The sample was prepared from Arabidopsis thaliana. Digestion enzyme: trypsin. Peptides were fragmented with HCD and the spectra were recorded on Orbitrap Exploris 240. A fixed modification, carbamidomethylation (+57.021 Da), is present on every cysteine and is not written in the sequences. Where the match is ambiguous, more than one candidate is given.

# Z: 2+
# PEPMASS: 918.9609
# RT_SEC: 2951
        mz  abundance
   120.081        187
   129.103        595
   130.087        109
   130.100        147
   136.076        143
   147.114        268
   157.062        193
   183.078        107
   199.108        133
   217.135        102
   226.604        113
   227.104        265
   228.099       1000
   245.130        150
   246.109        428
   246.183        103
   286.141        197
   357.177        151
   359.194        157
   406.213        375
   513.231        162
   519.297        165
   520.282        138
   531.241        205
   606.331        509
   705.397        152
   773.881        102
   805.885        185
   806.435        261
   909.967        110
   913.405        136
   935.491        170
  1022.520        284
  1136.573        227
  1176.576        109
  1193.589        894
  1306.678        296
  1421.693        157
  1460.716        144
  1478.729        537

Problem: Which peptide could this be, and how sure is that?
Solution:
1. SSALGDLGNSETVSLCVK (confidence 99%)

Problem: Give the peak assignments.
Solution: {"228.10": "b3-H2O", "1193.59": "y11", "129.10": "y1-H2O", "1478.73": "y14", "606.33": "y5", "246.11": "b3", "406.21": "y3", "1306.68": "y12", "1022.52": "y9", "147.11": "y1", "1136.57": "y10", "531.24": "b6", "286.14": "int. LGD", "157.06": "b2-H2O", "935.49": "y8", "519.30": "y4", "513.23": "b6-H2O", "359.19": "b4", "1421.69": "y13", "705.40": "y6", "357.18": "int. ALGD", "1460.72": "y14-H2O", "1176.58": "y11-NH3", "130.09": "y1-NH3", "246.18": "y2"}

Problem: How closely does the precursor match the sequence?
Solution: The calculated m/z equals 918.9540; accordingly, the error equals +7.5 ppm.

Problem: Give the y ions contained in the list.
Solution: y1, y2, y3, y4, y5, y6, y8, y9, y10, y11, y12, y13 and y14.